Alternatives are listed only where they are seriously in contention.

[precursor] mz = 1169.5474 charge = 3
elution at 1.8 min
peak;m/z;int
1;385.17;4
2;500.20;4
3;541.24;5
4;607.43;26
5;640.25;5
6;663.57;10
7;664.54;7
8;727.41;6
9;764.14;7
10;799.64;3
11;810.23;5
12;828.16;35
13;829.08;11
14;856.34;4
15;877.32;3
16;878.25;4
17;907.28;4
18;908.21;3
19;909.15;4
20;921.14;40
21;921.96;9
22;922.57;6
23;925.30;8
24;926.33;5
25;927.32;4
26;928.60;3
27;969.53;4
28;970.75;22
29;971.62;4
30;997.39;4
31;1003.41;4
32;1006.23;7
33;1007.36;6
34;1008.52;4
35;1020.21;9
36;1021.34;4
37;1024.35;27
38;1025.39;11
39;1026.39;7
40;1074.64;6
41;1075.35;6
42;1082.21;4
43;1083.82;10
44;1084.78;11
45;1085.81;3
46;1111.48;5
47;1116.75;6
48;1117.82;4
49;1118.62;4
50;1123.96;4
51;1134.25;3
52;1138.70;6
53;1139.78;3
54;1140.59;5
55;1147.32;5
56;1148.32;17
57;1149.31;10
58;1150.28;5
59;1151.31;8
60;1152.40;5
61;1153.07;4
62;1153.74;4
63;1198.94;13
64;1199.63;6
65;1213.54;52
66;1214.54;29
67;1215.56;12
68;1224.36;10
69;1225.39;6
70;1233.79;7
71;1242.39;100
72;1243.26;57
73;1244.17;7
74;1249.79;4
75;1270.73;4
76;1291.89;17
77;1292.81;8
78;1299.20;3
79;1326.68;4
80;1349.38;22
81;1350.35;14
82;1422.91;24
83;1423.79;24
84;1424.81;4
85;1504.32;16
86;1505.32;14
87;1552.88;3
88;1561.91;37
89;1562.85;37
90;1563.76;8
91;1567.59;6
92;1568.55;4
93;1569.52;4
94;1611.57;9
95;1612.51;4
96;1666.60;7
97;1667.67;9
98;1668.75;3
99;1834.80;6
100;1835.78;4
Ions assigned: b3 (385.17) | b4 (500.20) | y10++ (607.43) | y6 (727.41) | b6 (810.23) | y15++ (828.16) | y7 (856.34) | b7-H2O (907.28) | y17++ (921.14) | b7 (925.30) | b7 M+1 (926.33) | y8 (969.53) | y18++ (970.75) | y19++ (1020.21) | b8 (1024.35) | b8 M+1 (1025.39) | y20++ (1083.82) | b9 (1111.48) | y21++ (1148.32) | y22++ (1198.94) | y10 (1213.54) | y10 M+1 (1214.54) | y23++ (1242.39) | y24++ (1291.89) | y11 (1326.68) | y25++ (1349.38) | y26++ (1422.91) | y27++ (1504.32) | y28++ (1561.91) | b13 (1567.59) | b13 M+1 (1568.55) | y29++ (1611.57) | b16-H2O (1834.80) | b16-H2O M+1 (1835.78)
Peptide call: [+42.0106]-DQVDYM[+15.9949]DVSTQQVVSVGASLIPFLEHDDANR (85%)
PTMs: acetylation on the N-terminus and oxidation on M6; Molecular formula: C150H232N40O55S; Mass error: -3.0 ppm; Matched intensity: 55%; Backbone bonds with an ion: 19 of 30; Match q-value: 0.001

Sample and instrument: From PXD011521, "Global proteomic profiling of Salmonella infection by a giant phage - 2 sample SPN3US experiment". Protease: trypsin. The instrument in this experiment was LTQ Orbitrap Velos. Fragment tolerance: 0.5 m/z.